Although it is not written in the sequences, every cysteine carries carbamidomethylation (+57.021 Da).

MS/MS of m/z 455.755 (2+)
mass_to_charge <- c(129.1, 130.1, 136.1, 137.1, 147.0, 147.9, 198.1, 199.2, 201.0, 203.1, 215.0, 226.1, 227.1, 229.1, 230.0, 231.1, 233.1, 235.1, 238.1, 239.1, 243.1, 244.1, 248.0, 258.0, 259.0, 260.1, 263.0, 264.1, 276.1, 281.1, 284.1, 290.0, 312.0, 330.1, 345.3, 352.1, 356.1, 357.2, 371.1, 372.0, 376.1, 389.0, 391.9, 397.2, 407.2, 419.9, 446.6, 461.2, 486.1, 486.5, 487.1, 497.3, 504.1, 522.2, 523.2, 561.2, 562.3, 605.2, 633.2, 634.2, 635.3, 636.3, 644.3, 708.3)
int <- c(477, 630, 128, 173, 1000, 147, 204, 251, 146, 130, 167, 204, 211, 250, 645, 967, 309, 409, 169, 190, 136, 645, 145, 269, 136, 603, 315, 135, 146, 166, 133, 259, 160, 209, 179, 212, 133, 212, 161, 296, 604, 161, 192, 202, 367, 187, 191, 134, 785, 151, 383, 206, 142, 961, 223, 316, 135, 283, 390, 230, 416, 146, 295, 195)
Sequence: QFIDFIK
Posterior probability: 99%
PTMs: none
Molecular formula: C45H67N9O11
Share of listed intensity explained: 31%
Cleavages seen: 6 of 6
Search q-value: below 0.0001
From protein: AAA+ ATPase domain-containing protein (Tery_4062, Q10XF0)
Species: Trichodesmium erythraeum
Peak labels: 147.0 (y1); 522.2 (y4); 260.1 (y2); 129.1 (y1-18); 635.3 (y5); 407.2 (y3); 372.0 (b3-17); 258.0 (b2-18); 523.2 (y4 13C); 391.9 (y6^2); 446.6 (precursor-18^2); 371.1 (b3-18); 276.1 (b2); 636.3 (y5 13C); 248.0 (a2); 504.1 (b4); 243.1 (y2-17)

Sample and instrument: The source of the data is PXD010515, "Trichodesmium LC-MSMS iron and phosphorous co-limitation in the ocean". The specimen is from Trichodesmium erythraeum IMS101. Experimental condition: strain: IMS101. Proteins were subjected to digestion with trypsin. Instrument of acquisition: Orbitrap Fusion. Fragments were measured at unit resolution, so match them within 0.5 m/z.